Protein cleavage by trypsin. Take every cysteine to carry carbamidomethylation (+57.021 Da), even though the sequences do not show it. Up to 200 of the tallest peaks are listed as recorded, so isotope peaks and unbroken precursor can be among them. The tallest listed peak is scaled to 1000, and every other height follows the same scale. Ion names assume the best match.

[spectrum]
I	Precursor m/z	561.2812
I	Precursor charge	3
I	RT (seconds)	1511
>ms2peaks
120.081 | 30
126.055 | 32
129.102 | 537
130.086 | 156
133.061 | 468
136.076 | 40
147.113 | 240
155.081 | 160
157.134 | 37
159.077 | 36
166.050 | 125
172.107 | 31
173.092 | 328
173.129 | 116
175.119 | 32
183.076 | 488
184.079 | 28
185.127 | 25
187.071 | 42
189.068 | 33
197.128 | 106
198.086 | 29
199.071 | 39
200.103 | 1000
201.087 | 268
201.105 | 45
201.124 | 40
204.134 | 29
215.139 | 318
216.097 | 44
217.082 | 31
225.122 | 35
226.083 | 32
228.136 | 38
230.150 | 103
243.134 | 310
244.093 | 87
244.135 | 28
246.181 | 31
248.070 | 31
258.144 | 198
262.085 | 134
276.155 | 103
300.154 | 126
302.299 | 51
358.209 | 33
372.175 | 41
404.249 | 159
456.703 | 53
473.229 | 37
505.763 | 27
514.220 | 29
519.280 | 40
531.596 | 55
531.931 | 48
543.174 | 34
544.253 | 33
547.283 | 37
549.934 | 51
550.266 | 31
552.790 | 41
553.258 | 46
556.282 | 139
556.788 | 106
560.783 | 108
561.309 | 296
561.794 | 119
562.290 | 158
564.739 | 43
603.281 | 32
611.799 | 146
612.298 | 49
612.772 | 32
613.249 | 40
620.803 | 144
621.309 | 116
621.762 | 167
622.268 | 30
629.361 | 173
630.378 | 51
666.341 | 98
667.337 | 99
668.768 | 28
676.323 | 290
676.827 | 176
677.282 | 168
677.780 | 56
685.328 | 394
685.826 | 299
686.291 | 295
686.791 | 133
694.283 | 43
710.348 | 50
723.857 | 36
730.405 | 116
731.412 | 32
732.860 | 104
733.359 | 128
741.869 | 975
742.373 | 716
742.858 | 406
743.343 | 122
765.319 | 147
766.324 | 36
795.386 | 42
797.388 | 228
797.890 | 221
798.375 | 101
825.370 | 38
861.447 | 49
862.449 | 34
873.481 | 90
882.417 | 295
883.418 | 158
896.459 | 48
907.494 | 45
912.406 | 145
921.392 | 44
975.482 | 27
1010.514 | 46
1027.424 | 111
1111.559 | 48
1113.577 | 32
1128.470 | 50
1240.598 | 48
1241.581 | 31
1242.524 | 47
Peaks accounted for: 147.113 = y1, 276.155 = y2, 404.249 = y3, 519.280 = y4, 666.341 = y5, 795.386 = y6, 882.417 = y7, 1010.514 = y8, 505.763 = y8++, 1111.559 = y9, 556.282 = y9++, 1240.598 = y10, 620.803 = y10++, 685.328 = y11++, 741.869 = y12++, 200.103 = b2, 129.102 = y1-H2O, 130.086 = y1-NH3, 258.144 = y2-H2O, 547.283 = y9-H2O++, 611.799 = y10-H2O++, 676.323 = y11-H2O++, 732.860 = y12-H2O++, 733.359 = y12-NH3++, 797.388 = y13-NH3++, 183.076 = b2-NH3, 553.258 = b5-H2O, 172.107 = a2, 199.071 = SE-H2O internal, 215.139 = IE-CO internal, 217.082 = SE internal, 225.122 = IE-H2O internal, 230.150 = TK internal, 243.134 = IE internal, 372.175 = IEE internal, 120.081 = immonium F, 184.079 = b2-NH3 iso1, 201.105 = b2 iso1, 244.135 = IE internal iso1, 556.788 = y9++ iso1, 612.298 = y10-H2O++ iso1, 621.309 = y10++ iso1, 676.827 = y11-H2O++ iso1, 685.826 = y11++ iso1, 742.373 = y12++ iso1, 797.890 = y13-NH3++ iso1, 883.418 = y7 iso1
Leading candidate: AQIEETKSEFDKEK, 99%
Formula: C72H116N18O28 | Monoisotopic mass: 1680.8206 Da | Mass error: +0.7 ppm | Share of listed intensity explained: 57% | Observed mass: 1680.822 Da | Order taken from the database: A1-Q2